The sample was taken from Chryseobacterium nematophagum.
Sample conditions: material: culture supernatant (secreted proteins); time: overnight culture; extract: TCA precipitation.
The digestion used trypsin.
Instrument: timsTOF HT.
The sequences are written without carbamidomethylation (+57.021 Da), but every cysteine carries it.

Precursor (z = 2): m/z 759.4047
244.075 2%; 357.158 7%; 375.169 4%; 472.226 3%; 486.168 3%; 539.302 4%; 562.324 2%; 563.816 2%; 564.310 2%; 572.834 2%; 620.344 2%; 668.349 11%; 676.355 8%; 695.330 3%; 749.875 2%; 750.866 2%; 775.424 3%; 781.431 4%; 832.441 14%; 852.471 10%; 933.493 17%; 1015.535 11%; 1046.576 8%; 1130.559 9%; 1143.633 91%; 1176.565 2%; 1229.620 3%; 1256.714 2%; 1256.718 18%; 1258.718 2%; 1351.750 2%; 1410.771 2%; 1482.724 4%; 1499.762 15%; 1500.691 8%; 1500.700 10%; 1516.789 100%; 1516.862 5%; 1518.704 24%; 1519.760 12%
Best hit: CTLPLTGVNCVKR (99%)
Modifications: only the fixed ones
Molecular formula: C63H112N20O19S2
Calculated monoisotopic mass: 1516.7854 Da
Mass error: +6.2 ppm
Explained intensity: 40%
Bonds covered: 7 of 12
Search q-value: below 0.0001
Order not fixed by the main ion series: C1-T2, N9-R13
Identified fragments: b2-H2O = 244.075; b3-H2O = 357.158; b3 = 375.169; b4 = 472.226; y11-NH3++ = 620.344; b6-H2O = 668.349; y5 = 676.355; y6 = 775.424; y7 = 832.441; y8 = 933.493; y9 = 1046.576; y10 = 1143.633; y11 = 1256.714
Probable co-eluting peptide: ECVDYAIEHNLR/2 at m/z 759.86, with y4 = 539.302; y6 = 781.431; y7 = 852.471; y8 = 1015.535; y9 = 1130.559; y10 = 1229.620